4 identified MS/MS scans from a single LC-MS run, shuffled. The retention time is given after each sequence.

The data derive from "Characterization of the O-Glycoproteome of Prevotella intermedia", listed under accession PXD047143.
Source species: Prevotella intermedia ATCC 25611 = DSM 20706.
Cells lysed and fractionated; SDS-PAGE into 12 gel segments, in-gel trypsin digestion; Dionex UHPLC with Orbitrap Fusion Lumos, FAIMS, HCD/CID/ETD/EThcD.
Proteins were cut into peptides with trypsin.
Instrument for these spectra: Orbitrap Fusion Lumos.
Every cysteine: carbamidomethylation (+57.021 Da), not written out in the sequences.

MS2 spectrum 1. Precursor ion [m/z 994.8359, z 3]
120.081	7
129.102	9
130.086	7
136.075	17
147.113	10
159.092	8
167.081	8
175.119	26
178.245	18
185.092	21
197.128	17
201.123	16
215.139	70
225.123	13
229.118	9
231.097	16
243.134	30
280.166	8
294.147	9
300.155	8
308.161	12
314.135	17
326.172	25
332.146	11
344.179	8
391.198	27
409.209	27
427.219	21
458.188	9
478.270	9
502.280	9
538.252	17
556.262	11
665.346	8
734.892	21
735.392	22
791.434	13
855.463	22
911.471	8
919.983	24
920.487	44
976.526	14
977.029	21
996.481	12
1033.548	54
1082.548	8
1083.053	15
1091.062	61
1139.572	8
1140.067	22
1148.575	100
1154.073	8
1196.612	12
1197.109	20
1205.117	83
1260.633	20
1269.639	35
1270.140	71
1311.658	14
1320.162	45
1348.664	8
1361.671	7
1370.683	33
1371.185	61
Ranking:
#1 ELTTEIDN(+0.98)NIEQISSYKSEITELRR, 95%
Identified fragments:
| m/z | ion |
|---|---|
| 136.075 | Y immonium |
| 175.119 | y1 |
| 201.123 | internal IS |
| 215.139 | a2 |
| 225.123 | b2-H2O |
| 229.118 | internal ID |
| 231.097 | internal TE |
| 243.134 | b2 |
| 314.135 | internal TTE-H2O |
| 326.172 | b3-H2O |
| 332.146 | internal TTE |
| 344.179 | b3 |
| 427.219 | b4-H2O |
| 458.188 | internal IDN(+0.98)N |
| 502.280 | y8^2 |
| 556.262 | b5-H2O |
| 734.892 | y12^2 |
| 735.392 | y12^2+i |
| 791.434 | y13^2 |
| 855.463 | y14^2 |
| 911.471 | y15-NH3^2 |
| 919.983 | y15^2 |
| 920.487 | y15^2+i |
| 976.526 | y16^2 |
| 977.029 | y16^2+i |
| 1033.548 | y17^2 |
| 1082.548 | y18-NH3^2 |
| 1083.053 | y18-NH3^2+i |
| 1091.062 | y18^2 |
| 1139.572 | y19-H2O^2 |
| 1140.067 | y19-NH3^2 |
| 1148.575 | y19^2 |
| 1196.612 | y20-NH3^2 |
| 1197.109 | y20-NH3^2+i |
| 1205.117 | y20^2 |
| 1260.633 | y21-H2O^2 |
| 1269.639 | y21^2 |
| 1270.140 | y21^2+i |
| 1311.658 | y22-NH3^2 |
| 1320.162 | y22^2 |
| 1361.671 | y23-H2O^2 |
| 1370.683 | y23^2 |
| 1371.185 | y23^2+i |
Eluted at 44.8 min

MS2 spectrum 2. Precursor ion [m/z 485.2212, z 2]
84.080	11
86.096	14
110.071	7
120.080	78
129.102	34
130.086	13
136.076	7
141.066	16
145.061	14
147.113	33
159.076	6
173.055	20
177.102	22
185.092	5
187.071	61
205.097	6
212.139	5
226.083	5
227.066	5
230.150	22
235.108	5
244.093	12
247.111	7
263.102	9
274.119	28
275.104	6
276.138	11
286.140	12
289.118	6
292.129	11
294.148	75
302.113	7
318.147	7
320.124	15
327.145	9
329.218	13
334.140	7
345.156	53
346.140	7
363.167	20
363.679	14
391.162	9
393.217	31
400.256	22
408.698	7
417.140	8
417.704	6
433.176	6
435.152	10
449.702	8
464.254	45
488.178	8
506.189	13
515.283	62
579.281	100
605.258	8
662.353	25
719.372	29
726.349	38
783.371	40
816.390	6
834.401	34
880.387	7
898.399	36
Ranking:
#1 AN(+0.98)GFDAVM(+15.99)K, 99%
Identified fragments:
| m/z | ion |
|---|---|
| 84.080 | K-NH3 immonium |
| 120.080 | F immonium |
| 129.102 | y1-H2O |
| 130.086 | y1-NH3 |
| 145.061 | internal N(+0.98)G-CO |
| 147.113 | y1 |
| 159.076 | a2 |
| 173.055 | internal N(+0.98)G |
| 177.102 | internal GF-CO |
| 187.071 | b2 |
| 205.097 | internal GF |
| 226.083 | b3-H2O |
| 227.066 | b3-NH3 |
| 230.150 | y2-CH4SO |
| 235.108 | internal FD-CO |
| 244.093 | b3 |
| 247.111 | internal VM(+15.99) |
| 263.102 | internal FD |
| 276.138 | y2-H2O |
| 286.140 | internal DAV |
| 294.148 | y2 |
| 318.147 | internal AVM(+15.99) |
| 320.124 | internal N(+0.98)GF |
| 329.218 | y3-CH4SO |
| 334.140 | internal FDA |
| 363.167 | a4 |
| 363.679 | y6^2 |
| 391.162 | b4 |
| 393.217 | y3 |
| 400.256 | y4-CH4SO |
| 417.704 | y8-CH4SO^2 |
| 433.176 | internal DAVM(+15.99) |
| 435.152 | internal N(+0.98)GFD |
| 449.702 | y8^2 |
| 464.254 | y4 |
| 488.178 | b5-H2O |
| 506.189 | b5 |
| 515.283 | y5-CH4SO |
| 579.281 | y5 |
| 662.353 | y6-CH4SO |
| 719.372 | y7-CH4SO |
| 726.349 | y6 |
| 783.371 | y7 |
| 834.401 | y8-CH4SO |
| 880.387 | y8-H2O |
| 898.399 | y8 |
Eluted at 24.7 min

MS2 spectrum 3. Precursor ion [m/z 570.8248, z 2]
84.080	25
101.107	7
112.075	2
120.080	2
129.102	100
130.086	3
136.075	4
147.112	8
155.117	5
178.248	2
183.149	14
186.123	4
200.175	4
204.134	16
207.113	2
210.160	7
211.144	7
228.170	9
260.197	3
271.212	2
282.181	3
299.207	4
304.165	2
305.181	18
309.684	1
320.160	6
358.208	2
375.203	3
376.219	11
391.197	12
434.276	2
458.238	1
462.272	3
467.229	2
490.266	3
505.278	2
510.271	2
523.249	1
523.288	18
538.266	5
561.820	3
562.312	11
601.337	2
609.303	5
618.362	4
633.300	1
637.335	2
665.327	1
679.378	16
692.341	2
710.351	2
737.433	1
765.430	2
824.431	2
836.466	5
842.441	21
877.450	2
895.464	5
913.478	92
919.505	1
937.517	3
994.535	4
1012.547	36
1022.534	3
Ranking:
#1 KVAYK(+27.99)FATGK, 90%
Identified fragments:
| m/z | ion |
|---|---|
| 84.080 | K-NH3 immonium |
| 101.107 | a1 |
| 120.080 | F immonium |
| 129.102 | y1-H2O |
| 130.086 | y1-NH3 |
| 136.075 | Y immonium |
| 147.112 | y1 |
| 186.123 | y2-H2O |
| 200.175 | a2 |
| 204.134 | y2 |
| 210.160 | b2-H2O |
| 211.144 | b2-NH3 |
| 228.170 | b2 |
| 271.212 | a3 |
| 282.181 | b3-NH3 |
| 299.207 | b3 |
| 304.165 | internal K(+27.99)F |
| 305.181 | y3 |
| 309.684 | b5^2 |
| 320.160 | internal YK(+27.99) |
| 358.208 | y4-H2O |
| 375.203 | internal K(+27.99)FA |
| 376.219 | y4 |
| 391.197 | internal AYK(+27.99) |
| 434.276 | a4 |
| 462.272 | b4 |
| 467.229 | internal YK(+27.99)F |
| 490.266 | internal VAYK(+27.99) |
| 505.278 | y5-H2O |
| 523.288 | y5 |
| 538.266 | internal AYK(+27.99)F |
| 561.820 | precursor-H2O^2 |
| 562.312 | precursor-NH3^2 |
| 601.337 | b5-NH3 |
| 618.362 | b5 |
| 679.378 | y6 |
| 737.433 | a6 |
| 765.430 | b6 |
| 824.431 | y7-H2O |
| 836.466 | b7 |
| 842.441 | y7 |
| 895.464 | y8-H2O |
| 913.478 | y8 |
| 919.505 | b8-H2O |
| 937.517 | b8 |
| 994.535 | b9 |
| 1012.547 | y9 |
Eluted at 23.8 min

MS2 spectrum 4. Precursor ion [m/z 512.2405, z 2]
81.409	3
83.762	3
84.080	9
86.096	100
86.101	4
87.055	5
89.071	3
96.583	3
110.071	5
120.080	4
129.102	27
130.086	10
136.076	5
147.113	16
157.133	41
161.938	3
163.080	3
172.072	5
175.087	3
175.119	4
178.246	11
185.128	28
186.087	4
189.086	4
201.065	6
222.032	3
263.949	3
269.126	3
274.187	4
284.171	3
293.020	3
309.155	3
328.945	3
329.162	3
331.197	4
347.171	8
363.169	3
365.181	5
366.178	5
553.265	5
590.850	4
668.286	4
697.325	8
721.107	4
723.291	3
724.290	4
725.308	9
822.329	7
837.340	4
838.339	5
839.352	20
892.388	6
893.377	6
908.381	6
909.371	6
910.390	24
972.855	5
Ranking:
#1 IANGDTSW(+31.99)K, 90%
Identified fragments:
| m/z | ion |
|---|---|
| 84.080 | K-NH3 immonium |
| 86.096 | L/I immonium |
| 87.055 | N immonium |
| 129.102 | y1-H2O |
| 130.086 | y1-NH3 |
| 147.113 | y1 |
| 157.133 | a2 |
| 172.072 | internal NG |
| 185.128 | b2 |
| 186.087 | internal AN |
| 189.086 | internal TS |
| 347.171 | y2-H2O |
| 365.181 | y2 |
| 553.265 | y4 |
| 668.286 | y5 |
| 725.308 | y6 |
| 822.329 | y7-NH3 |
| 839.352 | y7 |
| 910.390 | y8 |
Eluted at 22.8 min